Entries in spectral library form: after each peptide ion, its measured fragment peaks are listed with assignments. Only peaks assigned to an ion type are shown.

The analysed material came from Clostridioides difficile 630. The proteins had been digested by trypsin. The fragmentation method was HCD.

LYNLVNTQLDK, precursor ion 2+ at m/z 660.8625
129.102	19 [y_1-H2O]
136.076	100 [imm Y]
147.113	7 [y_1]
200.139	9 [internal-NL-CO]
228.134	6 [internal-NL]
249.160	29 [a_2]
262.139	2 [y_2]
277.155	13 [b_2]
278.113	8 [internal-YN]
327.204	2 [internal-NLV]
375.224	3 [y_3]
391.198	15 [b_3]
503.285	3 [y_4]
604.329	5 [y_5]
701.352	2 [y_6-NH3]
718.371	16 [y_6]
817.442	23 [y_7]
930.526	10 [y_8]
1044.566	17 [y_9]
Reliability: 99%